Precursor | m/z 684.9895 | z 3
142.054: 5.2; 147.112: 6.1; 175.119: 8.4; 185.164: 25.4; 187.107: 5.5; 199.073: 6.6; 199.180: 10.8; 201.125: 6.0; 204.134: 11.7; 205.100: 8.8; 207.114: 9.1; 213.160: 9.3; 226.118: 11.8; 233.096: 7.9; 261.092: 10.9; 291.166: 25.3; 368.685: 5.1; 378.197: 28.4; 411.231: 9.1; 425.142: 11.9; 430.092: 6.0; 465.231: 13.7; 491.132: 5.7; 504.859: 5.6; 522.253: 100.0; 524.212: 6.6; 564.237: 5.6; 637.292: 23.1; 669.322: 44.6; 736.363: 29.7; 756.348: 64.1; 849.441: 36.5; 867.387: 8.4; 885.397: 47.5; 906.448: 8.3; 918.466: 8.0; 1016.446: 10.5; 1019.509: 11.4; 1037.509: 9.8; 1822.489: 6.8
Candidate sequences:
  IVDGHDVISTMESFGSSSGK	secure, 99%
Modified residues: none; Error: -0.2 ppm; Share of listed intensity explained: 84%; Precursor neutral mass: 2051.947 Da; Residues whose order the peaks leave open: I1-V2, D3-D6, S9-T10
Marked peaks:
142.054: 5.2 ?; 147.112: 6.1 y(1); 175.119: 8.4 ?; 185.164: 25.4 a(2); 187.107: 5.5 y(2)-NH3; 199.073: 6.6 ?; 199.180: 10.8 ?; 201.125: 6.0 int IS; 204.134: 11.7 y(2); 205.100: 8.8 int TM-CO; 207.114: 9.1 ?; 213.160: 9.3 b(2); 226.118: 11.8 ?; 233.096: 7.9 int TM; 261.092: 10.9 int ME; 291.166: 25.3 y(3); 368.685: 5.1 b(7)++; 378.197: 28.4 y(4); 411.231: 9.1 ?; 425.142: 11.9 int DGHD; 430.092: 6.0 ?; 465.231: 13.7 y(5); 491.132: 5.7 ?; 504.859: 5.6 ?; 522.253: 100.0 y(6); 524.212: 6.6 ?; 564.237: 5.6 ?; 637.292: 23.1 b(6); 669.322: 44.6 y(7); 736.363: 29.7 b(7); 756.348: 64.1 y(8); 849.441: 36.5 b(8); 867.387: 8.4 y(9)-H2O; 885.397: 47.5 y(9); 906.448: 8.3 ?; 918.466: 8.0 b(9)-H2O; 1016.446: 10.5 y(10); 1019.509: 11.4 b(10)-H2O; 1037.509: 9.8 b(10); 1822.489: 6.8 ?

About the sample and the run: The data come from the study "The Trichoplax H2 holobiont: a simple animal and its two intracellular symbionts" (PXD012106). Sample: Trichoplax sp. H2. Sample conditions: material: whole animals. Peptides were produced with trypsin as the protease. Fragmentation was carried out by HCD, with Q Exactive as the instrument.